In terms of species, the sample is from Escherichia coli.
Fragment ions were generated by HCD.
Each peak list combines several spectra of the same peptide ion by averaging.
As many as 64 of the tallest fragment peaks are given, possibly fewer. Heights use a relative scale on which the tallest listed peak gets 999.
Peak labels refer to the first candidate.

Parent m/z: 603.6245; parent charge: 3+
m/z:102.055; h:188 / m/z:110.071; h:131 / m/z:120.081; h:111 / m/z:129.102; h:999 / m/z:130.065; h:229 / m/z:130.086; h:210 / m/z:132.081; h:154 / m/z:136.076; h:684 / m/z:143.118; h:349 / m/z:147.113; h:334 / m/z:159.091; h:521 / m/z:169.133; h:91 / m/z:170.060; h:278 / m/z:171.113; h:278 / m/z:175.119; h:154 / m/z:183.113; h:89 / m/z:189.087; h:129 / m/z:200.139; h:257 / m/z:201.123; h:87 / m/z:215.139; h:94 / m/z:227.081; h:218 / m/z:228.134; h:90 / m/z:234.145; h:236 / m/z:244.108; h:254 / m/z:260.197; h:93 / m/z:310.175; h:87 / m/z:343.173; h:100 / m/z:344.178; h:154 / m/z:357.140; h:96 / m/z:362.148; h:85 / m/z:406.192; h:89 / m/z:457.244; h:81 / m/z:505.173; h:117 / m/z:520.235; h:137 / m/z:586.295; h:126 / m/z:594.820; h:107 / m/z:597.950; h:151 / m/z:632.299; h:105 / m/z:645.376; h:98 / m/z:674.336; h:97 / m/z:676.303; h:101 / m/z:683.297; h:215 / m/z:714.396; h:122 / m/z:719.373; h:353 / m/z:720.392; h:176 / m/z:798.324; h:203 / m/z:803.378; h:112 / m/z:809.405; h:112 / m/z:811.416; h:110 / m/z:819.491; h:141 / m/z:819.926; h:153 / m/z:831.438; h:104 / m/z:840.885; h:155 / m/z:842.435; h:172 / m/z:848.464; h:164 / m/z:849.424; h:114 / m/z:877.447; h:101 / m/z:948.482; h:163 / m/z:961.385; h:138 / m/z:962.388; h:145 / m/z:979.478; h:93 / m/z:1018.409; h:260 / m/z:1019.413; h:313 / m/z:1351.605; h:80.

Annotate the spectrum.
129.102 -> y1-H2O, 136.076 -> immonium Y, 147.113 -> y1, 130.086 -> y1-NH3, 102.055 -> immonium E, 840.885 -> y13++, 344.178 -> internal EIT, 597.950 -> parent-NH3+++, 803.378 -> b7, 120.081 -> immonium F, 676.303 -> y10++, 877.447 -> y6, 674.336 -> b6, 310.175 -> y2, 457.244 -> y3, 1351.605 -> y10

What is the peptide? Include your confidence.
KSEITDEEYKEFYK
Probability: 0.99

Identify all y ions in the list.
y1, y2, y3, y6, y10 and y13.

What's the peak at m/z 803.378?
The signal at m/z 803.378 is annotated b7: the first 7 residues (KSEITDE), charge 1+.

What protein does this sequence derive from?
Chaperone protein HtpG (htpG, P0A6Z3), residues 238 to 251.